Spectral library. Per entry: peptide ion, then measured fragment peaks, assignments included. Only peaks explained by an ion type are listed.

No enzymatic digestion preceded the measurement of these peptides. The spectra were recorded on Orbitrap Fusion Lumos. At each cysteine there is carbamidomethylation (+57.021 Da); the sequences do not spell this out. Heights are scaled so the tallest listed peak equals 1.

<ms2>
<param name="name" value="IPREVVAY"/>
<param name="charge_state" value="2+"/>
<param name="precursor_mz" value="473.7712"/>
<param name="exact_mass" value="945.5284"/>
<MZ>136.08 143.12 171.11 182.08 253.12 347.71 367.24 468.29 482.27 496.29 567.36 581.34 595.35 652.38 666.43 676.41 677.40 694.42 736.40 737.47 747.45 765.46 833.45</MZ>
<intensity>0.24 0.03 0.02 0.62 0.27 0.01 0.02 0.01 0.06 0.08 0.26 0.14 0.57 0.24 0.64 0.01 0.01 1.00 0.04 0.39 0.01 0.84 0.48</intensity>
<ann>"Imm-Y" "internal VA-CO" "internal VA" "y1" "y2" "b6++" "b3" "a4" "internal PREV" "b4" "a5" "internal PREVV" "b5" "internal PREVVA" "a6" "b6-H2O" "b6-NH3" "b6" "y6" "a7" "b7-H2O" "b7" "y7"</ann>
</ms2>
Estimated confidence: 90%
Alternatives: LPDRVLAY, 5%

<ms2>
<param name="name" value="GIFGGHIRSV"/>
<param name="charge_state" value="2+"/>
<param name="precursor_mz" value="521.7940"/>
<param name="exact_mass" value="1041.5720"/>
<MZ>120.08 143.12 171.11 361.22 399.18 474.30 541.29 569.28 611.36 668.38 725.40 838.47 854.46 855.45 872.47 925.50 985.55 1042.58</MZ>
<intensity>0.11 0.16 0.04 0.04 0.01 0.06 0.01 0.01 0.09 0.14 0.51 0.02 0.02 0.02 1.00 0.01 0.03 0.26</intensity>
<ann>"Imm-F" "a2" "b2" "y3" "internal FGGH" "y4" "a6" "b6" "y5" "y6" "y7" "b8" "y8-H2O" "y8-NH3" "y8" "b9" "y9" "precursor"</ann>
</ms2>
Estimated confidence: 99%

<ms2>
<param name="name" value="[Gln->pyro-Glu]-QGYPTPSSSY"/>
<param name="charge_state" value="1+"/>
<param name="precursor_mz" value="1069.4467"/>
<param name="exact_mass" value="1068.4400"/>
<MZ>136.08 182.08 244.09 251.10 254.11 262.10 269.11 272.12 278.15 296.16 304.13 332.12 338.13 344.16 356.14 359.15 362.17 383.19 401.18 425.17 429.18 443.18 470.23 502.23 512.21 522.22 530.22 540.23 609.27 623.27 641.28 720.32 738.33 901.39</MZ>
<intensity>0.15 0.14 0.05 0.06 0.32 0.02 0.19 0.19 0.04 0.02 0.04 0.03 0.08 0.04 0.12 0.20 0.03 0.05 0.04 0.04 0.09 0.07 0.02 0.06 0.17 0.13 0.17 1.00 0.02 0.02 0.07 0.02 0.08 0.03</intensity>
<ann>"Imm-Y" "y1" "internal SSS-H2O" "y2-H2O" "internal PSS-H2O" "internal SSS" "y2" "internal PSS" "internal PTP-H2O" "internal PTP" "a3" "b3" "y3-H2O" "internal YPT-H2O" "y3" "internal PSSS" "internal YPT" "internal PTPS" "a4" "y4-H2O" "b4" "y4" "internal PTPSS" "a5" "b5-H2O" "y5-H2O" "b5" "y5" "b6-H2O" "y6-H2O" "y6" "y7-H2O" "y7" "y8"</ann>
</ms2>
Estimated confidence: 99%

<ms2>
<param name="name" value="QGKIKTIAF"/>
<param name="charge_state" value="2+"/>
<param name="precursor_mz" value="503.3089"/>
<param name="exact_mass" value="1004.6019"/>
<MZ>101.07 120.08 166.09 168.08 186.09 237.12 286.17 296.17 297.15 409.26 410.24 414.27 427.27 537.35 538.33 579.35 638.40 639.38 656.40 692.43 741.50 751.48 752.47 769.49 812.53 820.53 822.52 823.50 840.53 877.55 1005.61</MZ>
<intensity>0.04 0.15 0.53 0.06 0.03 0.46 0.02 0.05 0.05 0.03 0.15 0.06 0.07 0.06 0.10 0.18 0.03 0.17 0.04 0.15 0.09 0.53 0.29 0.09 0.08 0.16 1.00 0.33 0.19 0.18 0.51</intensity>
<ann>"a1" "Imm-F" "y1" "b2-H2O" "b2" "y2" "internal TIA" "b3-H2O" "b3-NH3" "b4-H2O" "b4-NH3" "internal KTIA" "b4" "b5-H2O" "b5-NH3" "y5" "b6-H2O" "b6-NH3" "b6" "y6" "a7" "b7-H2O" "b7-NH3" "b7" "a8" "y7" "b8-H2O" "b8-NH3" "b8" "y8" "precursor"</ann>
</ms2>
Estimated confidence: 99%

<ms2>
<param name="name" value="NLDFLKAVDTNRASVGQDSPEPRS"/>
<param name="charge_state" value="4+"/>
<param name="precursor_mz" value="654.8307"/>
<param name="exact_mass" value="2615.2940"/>
<MZ>120.08 199.11 200.14 211.11 227.10 228.13 263.10 301.11 336.67 342.17 343.16 359.20 376.18 488.24 490.23 585.30 672.00 672.33 787.36 802.45 934.45 972.99 998.99 1016.52 1099.57 1528.78 1545.80 1600.76 1616.87 1644.86 1701.89 1715.79 1814.86 1829.95 1868.88 1885.89 1927.94 1944.97 2013.98 2371.15 2389.16</MZ>
<intensity>0.05 0.02 0.24 0.02 0.02 0.10 0.03 0.02 0.03 0.03 0.05 0.28 0.02 0.07 0.04 1.00 0.04 0.21 0.15 0.03 0.02 0.04 0.02 0.04 0.02 0.05 0.08 0.07 0.06 0.17 0.22 0.10 0.11 0.13 0.06 0.24 0.08 0.43 0.19 0.20 0.49</intensity>
<ann>"Imm-F" "internal PE-CO" "a2" "b2-NH3" "internal PE" "b2" "internal DF" "internal GQD" "y6++" "y3-NH3" "b3" "y3" "internal LDF" "y4" "b4" "y5" "y19+++" "y6" "y7" "b7" "y18-H2O++" "b18++" "y19-NH3++" "b19++" "b10-H2O" "b14-NH3" "b14" "y15" "a15" "b15" "b16" "y16" "y17" "b17" "y18-NH3" "y18" "b18-NH3" "b18" "y19" "y22-H2O" "y22"</ann>
</ms2>
Estimated confidence: 99%